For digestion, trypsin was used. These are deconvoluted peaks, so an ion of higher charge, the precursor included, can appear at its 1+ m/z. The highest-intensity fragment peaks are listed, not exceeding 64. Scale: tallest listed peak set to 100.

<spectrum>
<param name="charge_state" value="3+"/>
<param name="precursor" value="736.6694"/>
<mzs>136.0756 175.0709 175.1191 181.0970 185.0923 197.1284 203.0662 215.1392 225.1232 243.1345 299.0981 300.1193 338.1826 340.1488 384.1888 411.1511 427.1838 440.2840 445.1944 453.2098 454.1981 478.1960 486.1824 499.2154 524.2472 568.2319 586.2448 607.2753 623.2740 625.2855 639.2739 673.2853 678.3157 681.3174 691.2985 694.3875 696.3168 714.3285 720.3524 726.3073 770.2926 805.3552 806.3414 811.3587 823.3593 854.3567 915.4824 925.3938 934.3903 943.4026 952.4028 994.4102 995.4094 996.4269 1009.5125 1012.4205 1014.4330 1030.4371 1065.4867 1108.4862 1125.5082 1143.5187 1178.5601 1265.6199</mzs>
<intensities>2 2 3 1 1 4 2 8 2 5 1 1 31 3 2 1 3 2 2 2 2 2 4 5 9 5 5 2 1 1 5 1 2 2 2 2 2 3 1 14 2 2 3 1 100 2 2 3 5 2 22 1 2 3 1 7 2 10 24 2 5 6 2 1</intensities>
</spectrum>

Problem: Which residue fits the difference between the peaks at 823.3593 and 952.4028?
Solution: Gap 129.0435: glutamate (E), residue mass 129.0426.

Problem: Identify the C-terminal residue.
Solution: R = arginine.

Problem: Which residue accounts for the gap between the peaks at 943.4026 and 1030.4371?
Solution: The gap equals 87.0345 and corresponds to serine (S), which has a residue mass of 87.0320.

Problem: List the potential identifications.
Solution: EIDSPTANDSILEPSDADYR
Confidence in the match: very strong
Alternatives: none in contention

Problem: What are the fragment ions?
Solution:
mz,ion
136.0756,imm. Y
175.0709,int(DS-CO)
175.1191,y1
185.0923,int(SP)
203.0662,int(DS)
215.1392,a2
225.1232,b2-H2O
243.1345,b2
300.1193,int(DSP)
338.1826,y2
340.1488,b3-H2O
384.1888,int(PTAN)
427.1838,b4-H2O
445.1944,b4
453.2098,y3
486.1824,int(PSDAD)
499.2154,int(PTAND)
524.2472,y4
586.2448,int(PTANDS)
625.2855,b6-H2O
639.2739,y5
696.3168,b7-H2O
714.3285,b7
726.3073,y6
805.3552,y7-H2O
823.3593,y7
925.3938,b9-H2O
934.3903,y8-H2O
943.4026,b9
952.4028,y8
1012.4205,b10-H2O
1030.4371,b10
1065.4867,y9
1125.5082,b11-H2O
1143.5187,b11
1178.5601,y10